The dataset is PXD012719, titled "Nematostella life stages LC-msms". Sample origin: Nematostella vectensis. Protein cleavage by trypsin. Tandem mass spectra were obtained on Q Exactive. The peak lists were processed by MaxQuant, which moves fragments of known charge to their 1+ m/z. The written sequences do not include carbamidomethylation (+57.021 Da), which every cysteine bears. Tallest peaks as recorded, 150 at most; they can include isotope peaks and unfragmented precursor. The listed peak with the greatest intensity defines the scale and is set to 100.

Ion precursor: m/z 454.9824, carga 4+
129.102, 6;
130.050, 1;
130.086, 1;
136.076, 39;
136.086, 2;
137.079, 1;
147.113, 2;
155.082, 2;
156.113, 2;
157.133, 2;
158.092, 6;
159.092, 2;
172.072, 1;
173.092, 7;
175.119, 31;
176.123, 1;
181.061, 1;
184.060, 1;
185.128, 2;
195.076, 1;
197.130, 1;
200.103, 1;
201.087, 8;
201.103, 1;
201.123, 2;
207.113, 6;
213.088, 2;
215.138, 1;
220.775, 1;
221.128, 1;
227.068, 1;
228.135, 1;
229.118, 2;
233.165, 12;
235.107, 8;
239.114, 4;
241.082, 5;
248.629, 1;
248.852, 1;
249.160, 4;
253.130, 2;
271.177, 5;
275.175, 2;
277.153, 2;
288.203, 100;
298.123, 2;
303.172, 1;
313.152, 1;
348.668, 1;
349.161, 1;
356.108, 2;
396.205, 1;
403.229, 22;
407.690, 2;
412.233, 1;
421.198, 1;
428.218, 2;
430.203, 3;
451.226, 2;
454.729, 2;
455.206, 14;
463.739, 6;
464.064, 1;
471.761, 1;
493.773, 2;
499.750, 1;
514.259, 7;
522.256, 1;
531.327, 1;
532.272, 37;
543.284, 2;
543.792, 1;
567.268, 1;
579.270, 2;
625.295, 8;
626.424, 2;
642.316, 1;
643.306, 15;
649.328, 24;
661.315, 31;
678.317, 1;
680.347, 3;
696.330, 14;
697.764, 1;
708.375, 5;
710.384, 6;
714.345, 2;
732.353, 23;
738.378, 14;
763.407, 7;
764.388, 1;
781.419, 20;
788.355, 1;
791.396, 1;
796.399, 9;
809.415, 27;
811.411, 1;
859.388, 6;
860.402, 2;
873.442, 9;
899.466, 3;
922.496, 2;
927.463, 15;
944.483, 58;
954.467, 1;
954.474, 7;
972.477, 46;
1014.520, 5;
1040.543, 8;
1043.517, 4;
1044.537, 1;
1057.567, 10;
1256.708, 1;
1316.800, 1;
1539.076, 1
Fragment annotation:
136.076,imm. Y
137.079,imm. Y M+1
157.133,int. AI-CO
158.092,y1-NH3
173.092,int. AE-CO
175.119,y1
176.123,y1 M+1
185.128,int. AI
201.087,int. AE
201.123,int. DL-CO
207.113,int. YA-CO
229.118,int. DL
235.107,int. YA
239.114,b2
248.629,b4^2+
249.160,int. IY-CO
271.177,y2-NH3
277.153,int. IY
288.203,y2
313.152,b5^2+
403.229,y3
451.226,b7^2+
514.259,y4-H2O
532.272,y4
543.284,b9^2+
625.295,b5
643.306,y5-H2O
661.315,y5
710.384,a6
714.345,y6-H2O
732.353,y6
738.378,b6
944.483,a8
954.467,b8-H2O
972.477,b8
Likeliest peptide: HTKEEIYAIAEEDLR
Match confidence: 99%
Alternative assignments: none close
Bond coverage: 12 of 14
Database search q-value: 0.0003
Observed mass: 1815.900 Da
Order not fixed by the main ion series: H1-T2, K3-E4